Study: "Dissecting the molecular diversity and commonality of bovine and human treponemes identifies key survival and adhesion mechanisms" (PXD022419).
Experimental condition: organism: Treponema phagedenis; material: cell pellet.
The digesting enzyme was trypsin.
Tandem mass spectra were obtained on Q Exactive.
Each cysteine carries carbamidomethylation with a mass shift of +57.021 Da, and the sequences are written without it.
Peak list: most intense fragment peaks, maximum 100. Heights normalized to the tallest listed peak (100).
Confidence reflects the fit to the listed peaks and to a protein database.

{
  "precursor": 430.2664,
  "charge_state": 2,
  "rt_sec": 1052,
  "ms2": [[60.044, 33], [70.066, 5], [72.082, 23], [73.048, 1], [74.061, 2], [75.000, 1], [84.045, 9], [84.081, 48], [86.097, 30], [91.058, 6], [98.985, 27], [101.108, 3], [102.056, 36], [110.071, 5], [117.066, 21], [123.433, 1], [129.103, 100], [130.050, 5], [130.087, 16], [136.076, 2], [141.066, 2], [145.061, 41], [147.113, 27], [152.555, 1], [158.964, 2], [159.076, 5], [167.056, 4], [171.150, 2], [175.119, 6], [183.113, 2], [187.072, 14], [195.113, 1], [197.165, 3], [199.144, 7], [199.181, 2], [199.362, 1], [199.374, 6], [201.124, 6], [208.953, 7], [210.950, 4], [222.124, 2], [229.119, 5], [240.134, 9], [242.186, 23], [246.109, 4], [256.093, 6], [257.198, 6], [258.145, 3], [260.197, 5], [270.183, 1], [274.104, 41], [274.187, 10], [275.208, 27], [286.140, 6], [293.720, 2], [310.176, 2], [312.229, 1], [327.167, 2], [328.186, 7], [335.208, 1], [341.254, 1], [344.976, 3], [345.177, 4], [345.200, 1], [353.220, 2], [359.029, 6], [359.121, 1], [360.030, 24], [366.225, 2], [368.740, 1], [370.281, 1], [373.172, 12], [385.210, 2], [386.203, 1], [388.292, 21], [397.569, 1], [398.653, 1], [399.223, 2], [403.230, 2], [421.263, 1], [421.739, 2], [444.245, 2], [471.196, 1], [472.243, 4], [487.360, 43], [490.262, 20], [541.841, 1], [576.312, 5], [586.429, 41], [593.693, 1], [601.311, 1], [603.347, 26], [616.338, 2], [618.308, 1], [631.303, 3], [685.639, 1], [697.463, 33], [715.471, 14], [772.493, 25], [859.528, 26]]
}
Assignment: SGEVVLKK, probability 99%
Modified residues: none
Molecular formula: C38H70N10O12
Bond coverage: 7 of 7
Fragment assignments: y1-H2O+ 129.103; immonium K-NH3 84.081; y4+ 487.360; b3+ 274.104; b2+ 145.061; y5+ 586.429; immonium E 102.056; a1+ 60.044; y6-H2O+ 697.463; immonium L/I 86.097; y2+ 275.208; y1+ 147.113; precursor+ 859.528; y7+ 772.493; immonium V 72.082; int. LK 242.186; y3+ 388.292; a2+ 117.066; y1-NH3+ 130.087; int. GE 187.072; y6+ 715.471; b4+ 373.172; immonium E-H2O 84.045; int. VV 199.144; int. EVV 328.186; int. GEV 286.140; int. EV-CO 201.124; b3-H2O+ 256.093; y2-H2O+ 257.198; int. EV 229.119; int. GE-CO 159.076; b5+ 472.243; a3+ 246.109; a4+ 345.177; immonium K 101.108; int. EVV-H2O 310.176; int. GEVV 385.210; a5+ 444.245; int. VV-CO 171.150; y5++ 293.720; int. VVL 312.229; int. VLK 341.254; y3-H2O+ 370.281; precursor-H2O++ 421.263